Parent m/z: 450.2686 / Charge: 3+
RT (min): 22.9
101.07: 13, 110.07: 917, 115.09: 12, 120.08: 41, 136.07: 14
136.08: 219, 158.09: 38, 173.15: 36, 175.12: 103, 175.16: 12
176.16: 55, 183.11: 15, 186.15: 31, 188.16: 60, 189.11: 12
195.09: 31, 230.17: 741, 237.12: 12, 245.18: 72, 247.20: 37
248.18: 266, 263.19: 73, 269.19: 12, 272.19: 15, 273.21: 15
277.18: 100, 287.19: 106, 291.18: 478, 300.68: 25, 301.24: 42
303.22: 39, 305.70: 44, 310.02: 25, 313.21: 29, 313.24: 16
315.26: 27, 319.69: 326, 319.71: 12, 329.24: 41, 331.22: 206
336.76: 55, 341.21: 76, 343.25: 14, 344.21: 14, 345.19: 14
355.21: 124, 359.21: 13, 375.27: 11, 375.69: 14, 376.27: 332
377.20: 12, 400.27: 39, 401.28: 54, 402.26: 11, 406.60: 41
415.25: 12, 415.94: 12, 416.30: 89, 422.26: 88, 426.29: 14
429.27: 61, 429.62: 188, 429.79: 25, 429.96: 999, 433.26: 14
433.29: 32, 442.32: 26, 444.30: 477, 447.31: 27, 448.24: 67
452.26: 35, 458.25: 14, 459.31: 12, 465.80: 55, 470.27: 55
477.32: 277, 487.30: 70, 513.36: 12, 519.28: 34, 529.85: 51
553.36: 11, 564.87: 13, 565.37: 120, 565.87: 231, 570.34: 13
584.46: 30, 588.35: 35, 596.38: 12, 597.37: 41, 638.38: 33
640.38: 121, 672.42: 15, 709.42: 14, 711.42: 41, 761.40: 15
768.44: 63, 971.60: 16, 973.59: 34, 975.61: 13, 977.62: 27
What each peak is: imm. H at 110.07, imm. Y at 136.08, HG internal at 195.09, cleaved tag at 230.17, b3++ at 291.18, a1 at 303.22, b4++ at 319.69, b1 at 331.22, b5++ at 355.21, y1 at 376.27, a2 at 416.30, b2-H2O at 426.29, b2 at 444.30, y2-H2O at 459.31, y2 at 477.32, a3 at 553.36, b4 at 638.38, y3 at 640.38, b5 at 709.42, y4 at 711.42, y5 at 768.44
Plausible peptides: {"(tmt)-TLHGAYTK(tmt)": "very high, 99%"}
Modified residues: a TMT 6/10/11-plex tag on the N-terminus and a TMT 6/10/11-plex tag on K8
Share of listed intensity explained: 52%
Source protein: Dedicator of cytokinesis protein 11 (Dock11, A2AF47)
Location: 1741-1748
Species: Mus musculus
Measured neutral mass: 1347.784 Da
Stretches of unproven order: none

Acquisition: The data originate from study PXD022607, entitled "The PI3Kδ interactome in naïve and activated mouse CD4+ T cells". Sample: Mus musculus. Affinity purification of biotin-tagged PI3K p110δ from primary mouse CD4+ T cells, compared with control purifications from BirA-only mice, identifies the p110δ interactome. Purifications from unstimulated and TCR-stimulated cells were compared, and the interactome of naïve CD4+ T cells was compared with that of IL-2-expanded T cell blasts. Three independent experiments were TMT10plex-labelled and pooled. Experimental condition: material: CD4+ T cell blasts; extract: streptavidin affinity purification; mixed: p110δ-AviTag vs control pull-down, unstimulated vs TCR-stimulated. The proteins underwent trypsin digestion. Fragmentation was carried out by HCD, with Q Exactive Plus as the instrument.